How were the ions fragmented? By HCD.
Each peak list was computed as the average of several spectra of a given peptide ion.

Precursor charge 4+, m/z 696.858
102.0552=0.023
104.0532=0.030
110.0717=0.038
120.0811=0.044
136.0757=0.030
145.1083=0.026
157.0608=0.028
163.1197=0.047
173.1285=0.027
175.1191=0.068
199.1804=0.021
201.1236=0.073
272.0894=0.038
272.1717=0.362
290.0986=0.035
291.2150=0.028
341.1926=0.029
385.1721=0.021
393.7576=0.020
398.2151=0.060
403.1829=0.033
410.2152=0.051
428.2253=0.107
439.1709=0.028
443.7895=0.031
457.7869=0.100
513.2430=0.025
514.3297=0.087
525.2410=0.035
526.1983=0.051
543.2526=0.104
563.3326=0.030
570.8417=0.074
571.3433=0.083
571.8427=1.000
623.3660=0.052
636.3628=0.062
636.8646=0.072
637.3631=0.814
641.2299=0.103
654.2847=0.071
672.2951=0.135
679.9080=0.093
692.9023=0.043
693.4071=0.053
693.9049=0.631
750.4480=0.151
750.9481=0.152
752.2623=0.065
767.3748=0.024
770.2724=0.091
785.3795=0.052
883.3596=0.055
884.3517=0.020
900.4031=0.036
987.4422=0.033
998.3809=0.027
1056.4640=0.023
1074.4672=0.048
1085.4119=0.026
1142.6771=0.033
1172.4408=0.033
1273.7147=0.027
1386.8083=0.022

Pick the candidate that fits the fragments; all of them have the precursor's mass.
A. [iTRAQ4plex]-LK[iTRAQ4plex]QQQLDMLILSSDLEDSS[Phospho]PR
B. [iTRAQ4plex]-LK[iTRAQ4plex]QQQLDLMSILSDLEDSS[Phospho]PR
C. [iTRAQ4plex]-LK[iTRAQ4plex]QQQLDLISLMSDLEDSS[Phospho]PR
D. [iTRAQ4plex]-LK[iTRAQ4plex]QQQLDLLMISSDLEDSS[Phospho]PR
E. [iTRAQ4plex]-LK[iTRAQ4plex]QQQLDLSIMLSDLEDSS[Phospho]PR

A - [iTRAQ4plex]-LK[iTRAQ4plex]QQQLDMLILSSDLEDSS[Phospho]PR.

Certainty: almost certain, 98%
Fragment matches:
- 102.06: E immonium
- 104.05: M immonium
- 145.11: tag ion
- 173.13: int LS-CO
- 175.12: y1+
- 201.12: int LS
- 272.09: int SSD-H2O
- 272.17: y2+
- 290.10: int SSD
- 341.19: y3-H3PO4+
- 393.76: b4++
- 403.18: int LSSD
- 428.23: y4-H3PO4+
- 439.17: y3+
- 457.79: b5++
- 514.33: b6++
- 526.20: y4+
- 543.25: y5-H3PO4+
- 563.33: b7-NH3++
- 571.84: b7++
- 637.36: b8++
- 641.23: y5+
- 672.30: y6-H3PO4+
- 693.90: b9++
- 750.45: b10++
- 750.95: b10++ M+1
- 752.26: y6-H2O+
- 770.27: y6+
- 785.38: y7-H3PO4+
- 883.36: y7+
- 884.35: y7+ M+1
- 900.40: y8-H3PO4+
- 987.44: y9-H3PO4+
- 998.38: y8+
- 1074.47: y10-H3PO4+
- 1085.41: y9+
- 1142.68: b7+
- 1172.44: y10+
- 1273.71: b8+
- 1386.81: b9+